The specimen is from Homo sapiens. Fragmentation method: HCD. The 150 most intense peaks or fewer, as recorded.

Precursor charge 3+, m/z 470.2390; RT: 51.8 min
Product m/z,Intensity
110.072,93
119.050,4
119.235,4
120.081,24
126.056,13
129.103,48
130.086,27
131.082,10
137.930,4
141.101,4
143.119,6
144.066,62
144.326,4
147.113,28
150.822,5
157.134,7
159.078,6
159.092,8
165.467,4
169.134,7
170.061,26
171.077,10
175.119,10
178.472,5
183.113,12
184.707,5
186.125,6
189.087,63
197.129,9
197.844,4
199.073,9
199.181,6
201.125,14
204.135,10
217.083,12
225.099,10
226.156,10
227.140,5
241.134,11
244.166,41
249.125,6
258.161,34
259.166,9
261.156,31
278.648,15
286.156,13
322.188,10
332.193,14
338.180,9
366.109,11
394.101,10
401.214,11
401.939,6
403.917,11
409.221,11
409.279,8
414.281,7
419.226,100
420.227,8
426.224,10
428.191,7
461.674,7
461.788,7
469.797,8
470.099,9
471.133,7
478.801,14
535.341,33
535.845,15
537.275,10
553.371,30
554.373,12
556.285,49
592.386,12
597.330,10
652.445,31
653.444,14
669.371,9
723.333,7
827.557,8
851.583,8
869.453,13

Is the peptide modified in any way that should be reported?
Modifications to report: none.

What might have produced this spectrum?
HSALMEAIHSAGGK
P(correct): 0.99

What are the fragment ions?
m/z 147.113: y1
m/z 204.135: y2
m/z 261.156: y3
m/z 131.082: y3^2
m/z 332.193: y4
m/z 419.226: y5
m/z 556.285: y6
m/z 278.648: y6^2
m/z 669.371: y7
m/z 869.453: y9
m/z 225.099: b2
m/z 409.221: b4
m/z 129.103: y1-H2O
m/z 130.086: y1-NH3
m/z 186.125: y2-H2O
m/z 401.214: y5-H2O
m/z 426.224: y9-H2O^2
m/z 322.188: AIH internal
m/z 110.072: immonium H
m/z 420.227: y5 M+1